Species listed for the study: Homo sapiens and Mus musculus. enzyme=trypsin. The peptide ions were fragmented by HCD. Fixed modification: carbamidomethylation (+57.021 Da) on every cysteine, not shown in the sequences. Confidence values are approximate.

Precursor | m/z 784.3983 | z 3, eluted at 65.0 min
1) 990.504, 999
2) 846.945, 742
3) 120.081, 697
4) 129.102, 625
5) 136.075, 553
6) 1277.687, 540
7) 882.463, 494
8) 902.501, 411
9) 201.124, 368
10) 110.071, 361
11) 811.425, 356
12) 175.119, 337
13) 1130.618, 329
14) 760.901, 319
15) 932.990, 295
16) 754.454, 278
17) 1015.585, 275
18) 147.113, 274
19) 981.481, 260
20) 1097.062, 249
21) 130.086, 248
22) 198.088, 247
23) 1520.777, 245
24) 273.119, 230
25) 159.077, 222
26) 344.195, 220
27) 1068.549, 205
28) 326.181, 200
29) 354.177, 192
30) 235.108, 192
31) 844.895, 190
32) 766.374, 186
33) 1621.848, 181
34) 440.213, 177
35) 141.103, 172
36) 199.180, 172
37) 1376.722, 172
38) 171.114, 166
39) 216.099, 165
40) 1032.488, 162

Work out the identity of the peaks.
{"y1 +K": 147.113, "y8": 902.501, "y9 +I": 1015.585, "y10 +D": 1130.618, "y11 +F": 1277.687, "y14 +GSV": 1520.777, "y14²⁺": 760.901, "y15 +T": 1621.848, "y15²⁺": 811.425, "y16²⁺ +A": 846.945, "y17²⁺ +A": 882.463, "y18²⁺ +T": 932.990, "y19²⁺ +D": 990.504, "y21²⁺ +GV": 1068.549, "y22²⁺ +G": 1097.062, "b2 +GT": 159.077, "b3 +G": 216.099, "b4 +G": 273.119, "y1-H2O": 129.102, "y1-NH3": 130.086, "y19-H2O²⁺": 981.481, "b3-H2O": 198.088, "b5-H2O": 354.177, "internal LG": 171.114, "internal IS": 201.124, "imm. F": 120.081}

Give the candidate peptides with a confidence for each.
GTGGVDTAATGSVFDISNLDRLGK
Match confidence: confident, 99%

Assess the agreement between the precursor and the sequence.
-1.4 ppm, based on a calculated m/z of 784.3994.